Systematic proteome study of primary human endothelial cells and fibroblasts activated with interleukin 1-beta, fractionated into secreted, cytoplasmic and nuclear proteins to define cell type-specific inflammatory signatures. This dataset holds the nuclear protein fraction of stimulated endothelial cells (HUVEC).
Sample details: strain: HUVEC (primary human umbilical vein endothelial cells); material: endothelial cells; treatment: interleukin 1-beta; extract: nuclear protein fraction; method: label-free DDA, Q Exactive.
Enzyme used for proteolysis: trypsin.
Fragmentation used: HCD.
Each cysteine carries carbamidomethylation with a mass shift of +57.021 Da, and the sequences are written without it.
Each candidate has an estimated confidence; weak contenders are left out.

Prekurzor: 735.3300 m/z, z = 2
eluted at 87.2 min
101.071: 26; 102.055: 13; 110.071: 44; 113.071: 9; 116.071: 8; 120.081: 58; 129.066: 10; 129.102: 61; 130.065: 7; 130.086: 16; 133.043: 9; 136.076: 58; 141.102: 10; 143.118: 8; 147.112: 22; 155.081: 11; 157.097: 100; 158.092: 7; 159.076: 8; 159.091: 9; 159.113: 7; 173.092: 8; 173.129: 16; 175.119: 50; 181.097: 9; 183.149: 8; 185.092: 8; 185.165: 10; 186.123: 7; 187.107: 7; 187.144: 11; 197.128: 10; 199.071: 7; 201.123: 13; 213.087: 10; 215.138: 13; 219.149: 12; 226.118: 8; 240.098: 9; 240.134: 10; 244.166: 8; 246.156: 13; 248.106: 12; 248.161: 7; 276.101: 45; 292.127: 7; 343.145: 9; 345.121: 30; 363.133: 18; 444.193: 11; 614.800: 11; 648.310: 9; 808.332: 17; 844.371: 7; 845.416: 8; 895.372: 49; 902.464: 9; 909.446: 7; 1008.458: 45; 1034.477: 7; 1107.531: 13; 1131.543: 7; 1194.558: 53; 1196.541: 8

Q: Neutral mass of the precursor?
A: Mass (neutral) 1468.645 Da, computed as (m/z − 1.00728) × 2.

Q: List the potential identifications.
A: {"(carb)-TMSVLSCICEAR": "high"}

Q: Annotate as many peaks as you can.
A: y1 175.119 | y2 246.156 | y5 648.310 | y6 808.332 | y7 895.372 | y8 1008.458 | y9 1107.531 | y10 1194.558 | b2 276.101 | b3 363.133 | y1-NH3 158.092 | b3-H2O 345.121 | b4-H2O 444.193 | a2 248.106 | immonium E 102.055 | immonium C(cam) 133.043

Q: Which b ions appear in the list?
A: b2 and b3.

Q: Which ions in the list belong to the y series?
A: y1, y2, y5, y6, y7, y8, y9 and y10.

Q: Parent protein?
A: TP53-binding protein 1 (TP53BP1, Q12888), residues 1032 to 1043.

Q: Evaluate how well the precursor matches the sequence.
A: Computed m/z 735.3309, giving -1.2 ppm error.